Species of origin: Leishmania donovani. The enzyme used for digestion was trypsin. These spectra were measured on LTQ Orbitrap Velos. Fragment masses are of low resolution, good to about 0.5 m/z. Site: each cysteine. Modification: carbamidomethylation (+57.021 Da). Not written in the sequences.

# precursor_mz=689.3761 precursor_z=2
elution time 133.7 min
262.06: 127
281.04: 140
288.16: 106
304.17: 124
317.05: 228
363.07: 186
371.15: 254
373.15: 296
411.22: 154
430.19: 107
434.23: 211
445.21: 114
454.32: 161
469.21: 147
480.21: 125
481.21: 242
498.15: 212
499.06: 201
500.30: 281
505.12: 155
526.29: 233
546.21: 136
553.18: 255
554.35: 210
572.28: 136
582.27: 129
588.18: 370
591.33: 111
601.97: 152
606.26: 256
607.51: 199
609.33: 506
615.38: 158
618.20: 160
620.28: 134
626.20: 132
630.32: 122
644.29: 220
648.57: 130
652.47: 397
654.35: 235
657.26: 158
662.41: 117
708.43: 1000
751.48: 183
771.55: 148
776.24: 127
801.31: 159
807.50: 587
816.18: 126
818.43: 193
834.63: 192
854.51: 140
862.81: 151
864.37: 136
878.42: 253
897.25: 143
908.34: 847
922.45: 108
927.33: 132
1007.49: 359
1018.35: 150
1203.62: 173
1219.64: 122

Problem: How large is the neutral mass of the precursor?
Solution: (m/z − 1.00728) × 2 = 1376.738 Da.

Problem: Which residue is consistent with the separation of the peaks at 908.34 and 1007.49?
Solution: Gap: 99.15 | Match: valine (V) | Residue mass: 99.07

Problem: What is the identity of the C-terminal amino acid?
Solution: That is arginine (R).

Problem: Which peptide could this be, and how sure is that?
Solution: LGAEVTVVEFASR, very strong, 99%

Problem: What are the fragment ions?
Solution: y2 = 262.06; b4 = 371.15; y4 = 480.21; y5-H2O = 591.33; y5 = 609.33; b7-H2O = 652.47; y6 = 708.43; b8-H2O = 751.48; y7 = 807.50; y8 = 908.34; y9 = 1007.49; b12 = 1203.62

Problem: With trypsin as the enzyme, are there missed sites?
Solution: The peptide contains none.